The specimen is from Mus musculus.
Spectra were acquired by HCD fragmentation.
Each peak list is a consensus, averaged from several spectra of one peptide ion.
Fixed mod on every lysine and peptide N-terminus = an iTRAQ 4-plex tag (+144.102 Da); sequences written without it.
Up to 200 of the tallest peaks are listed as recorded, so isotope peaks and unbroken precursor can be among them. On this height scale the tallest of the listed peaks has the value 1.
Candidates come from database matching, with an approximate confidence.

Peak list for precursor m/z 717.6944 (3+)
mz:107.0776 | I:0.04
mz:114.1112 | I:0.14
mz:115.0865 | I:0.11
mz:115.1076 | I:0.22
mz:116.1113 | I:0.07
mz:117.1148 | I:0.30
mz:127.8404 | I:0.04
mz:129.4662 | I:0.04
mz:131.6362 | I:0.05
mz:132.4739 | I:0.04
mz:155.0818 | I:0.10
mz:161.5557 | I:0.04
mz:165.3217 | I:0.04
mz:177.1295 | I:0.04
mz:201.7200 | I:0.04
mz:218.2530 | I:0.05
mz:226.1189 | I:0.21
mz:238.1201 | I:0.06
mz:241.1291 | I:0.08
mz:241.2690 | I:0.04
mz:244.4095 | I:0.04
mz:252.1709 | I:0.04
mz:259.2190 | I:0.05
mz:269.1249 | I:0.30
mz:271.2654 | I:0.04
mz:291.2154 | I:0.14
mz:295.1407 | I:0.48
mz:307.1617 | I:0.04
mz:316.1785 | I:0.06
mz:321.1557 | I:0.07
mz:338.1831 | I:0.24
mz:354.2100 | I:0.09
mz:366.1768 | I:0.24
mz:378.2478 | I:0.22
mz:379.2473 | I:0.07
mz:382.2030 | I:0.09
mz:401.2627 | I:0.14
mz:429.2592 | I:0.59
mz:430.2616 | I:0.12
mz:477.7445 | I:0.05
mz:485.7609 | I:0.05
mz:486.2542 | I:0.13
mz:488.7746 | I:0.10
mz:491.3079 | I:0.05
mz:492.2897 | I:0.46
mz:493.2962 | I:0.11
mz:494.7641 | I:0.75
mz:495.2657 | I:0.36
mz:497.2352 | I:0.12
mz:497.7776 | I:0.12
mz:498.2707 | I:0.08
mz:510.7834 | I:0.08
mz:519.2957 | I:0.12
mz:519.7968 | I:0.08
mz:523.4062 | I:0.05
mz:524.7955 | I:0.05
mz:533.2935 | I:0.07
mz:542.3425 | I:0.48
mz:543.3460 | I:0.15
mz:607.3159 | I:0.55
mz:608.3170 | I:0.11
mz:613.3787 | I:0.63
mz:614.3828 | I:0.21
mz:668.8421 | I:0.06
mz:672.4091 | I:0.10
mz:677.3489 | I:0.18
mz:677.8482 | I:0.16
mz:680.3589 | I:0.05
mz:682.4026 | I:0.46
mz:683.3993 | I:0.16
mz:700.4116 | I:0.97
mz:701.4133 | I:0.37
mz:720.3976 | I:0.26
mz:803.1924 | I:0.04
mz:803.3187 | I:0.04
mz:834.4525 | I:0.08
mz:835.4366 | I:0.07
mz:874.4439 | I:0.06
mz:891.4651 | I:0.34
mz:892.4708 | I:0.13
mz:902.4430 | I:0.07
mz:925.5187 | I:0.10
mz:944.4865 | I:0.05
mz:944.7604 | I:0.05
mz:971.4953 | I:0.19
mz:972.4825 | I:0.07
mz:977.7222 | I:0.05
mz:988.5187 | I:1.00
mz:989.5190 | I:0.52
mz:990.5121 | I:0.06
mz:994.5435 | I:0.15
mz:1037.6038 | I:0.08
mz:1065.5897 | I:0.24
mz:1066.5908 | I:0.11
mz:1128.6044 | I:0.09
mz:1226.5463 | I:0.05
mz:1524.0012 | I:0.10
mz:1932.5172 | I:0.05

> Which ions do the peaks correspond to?
988.5187 = y(8), 700.4116 = b(6), 494.7641 = y(8)++, 613.3787 = b(5), 429.2592 = b(3), 607.3159 = y(4), 989.5190 = y(8) M+1, 542.3425 = b(4), 682.4026 = b(6)-H2O, 492.2897 = y(3), 701.4133 = b(6) M+1, 495.2657 = y(8)++ M+1, 891.4651 = y(7), 269.1249 = int. PGN, 117.1148 = tag reporter, 720.3976 = y(5), 1065.5897 = b(10)-H3PO4, 378.2478 = y(2), 115.1076 = tag reporter, 614.3828 = b(5) M+1, 226.1189 = int. PQ, 971.4953 = y(8)-NH3, 677.3489 = y(12)-H3PO4++, 683.3993 = b(6)-H2O M+1, 677.8482 = y(12)-H3PO4++ M+1, 543.3460 = b(4) M+1, 994.5435 = b(9)-H3PO4, 401.2627 = a(3), 114.1112 = tag reporter, 291.2154 = y(1), 892.4708 = y(7) M+1, 486.2542 = y(8)-NH3++, 497.2352 = int. PGNLD, 430.2616 = b(3) M+1, 608.3170 = y(4) M+1, 1066.5908 = b(10)-H3PO4 M+1, 493.2962 = y(3) M+1, 672.4091 = a(6), 155.0818 = int. PG, 925.5187 = b(8), 382.2030 = int. PGNL, 834.4525 = y(6), 972.4825 = y(8)-NH3 M+1, 379.2473 = y(2) M+1, 116.1113 = tag reporter, 874.4439 = y(7)-NH3, 990.5121 = y(8) M+2, 316.1785 = b(2), 1226.5463 = y(10), 485.7609 = y(8)-H2O++

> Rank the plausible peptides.
NGILASPQS(ph)APGNLDNSK
Confidence: secure, 98%